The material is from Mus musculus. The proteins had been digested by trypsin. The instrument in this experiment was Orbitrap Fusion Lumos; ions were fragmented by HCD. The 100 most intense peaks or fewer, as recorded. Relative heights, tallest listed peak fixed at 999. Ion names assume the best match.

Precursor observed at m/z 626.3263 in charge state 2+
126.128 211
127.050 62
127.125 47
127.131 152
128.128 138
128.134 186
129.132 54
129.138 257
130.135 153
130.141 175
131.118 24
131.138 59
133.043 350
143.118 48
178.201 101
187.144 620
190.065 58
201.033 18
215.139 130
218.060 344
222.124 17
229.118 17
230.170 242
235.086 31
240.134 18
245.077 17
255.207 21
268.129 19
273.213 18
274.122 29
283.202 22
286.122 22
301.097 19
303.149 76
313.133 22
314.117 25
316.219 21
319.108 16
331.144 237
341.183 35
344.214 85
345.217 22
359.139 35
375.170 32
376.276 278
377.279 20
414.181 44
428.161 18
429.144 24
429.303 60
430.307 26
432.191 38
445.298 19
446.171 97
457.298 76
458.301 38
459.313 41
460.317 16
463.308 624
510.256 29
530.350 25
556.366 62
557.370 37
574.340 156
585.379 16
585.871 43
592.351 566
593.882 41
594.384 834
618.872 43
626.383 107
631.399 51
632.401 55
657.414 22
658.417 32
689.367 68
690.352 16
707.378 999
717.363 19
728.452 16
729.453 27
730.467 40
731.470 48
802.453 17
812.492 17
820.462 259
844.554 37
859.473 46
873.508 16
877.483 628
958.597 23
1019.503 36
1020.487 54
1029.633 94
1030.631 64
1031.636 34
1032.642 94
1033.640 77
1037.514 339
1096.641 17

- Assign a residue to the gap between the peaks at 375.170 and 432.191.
  A difference of 57.021 is observed; it matches glycine (G), residue mass 57.021.

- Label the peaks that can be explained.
  126.128 = reporter ion, 127.125 = reporter ion, 127.131 = reporter ion, 128.128 = reporter ion, 128.134 = reporter ion, 129.132 = reporter ion, 129.138 = reporter ion, 130.135 = reporter ion, 130.141 = reporter ion, 131.138 = reporter ion, 133.043 = immonium C(cam), 187.144 = a2, 190.065 = int(C[+57.0215]G-CO), 215.139 = b2, 218.060 = int(C[+57.0215]G), 229.118 = int(LD), 230.170 = whole tag, 245.077 = int(DE), 274.122 = int(LC[+57.0215]), 331.144 = int(LC[+57.0215]G), 375.170 = b3, 376.276 = y1, 377.279 = y1 isotope, 414.181 = b4-H2O, 432.191 = b4, 445.298 = y2-H2O, 446.171 = int(C[+57.0215]GLD), 463.308 = y2, 510.256 = y7-H2O++, 574.340 = y3-H2O, 592.351 = y3, 689.367 = y4-H2O, 690.352 = y4-NH3, 707.378 = y4, 802.453 = y5-H2O, 820.462 = y5, 859.473 = y6-H2O, 877.483 = y6, 1019.503 = y7-H2O, 1020.487 = y7-NH3, 1037.514 = y7

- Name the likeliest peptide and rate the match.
  TLC[+57.0215]GLDESK[+229.1629]
Estimated probability: 99%
Alternative assignments: none

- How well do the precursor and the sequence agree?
  Calculation gives m/z 626.3262, hence an error of +0.1 ppm.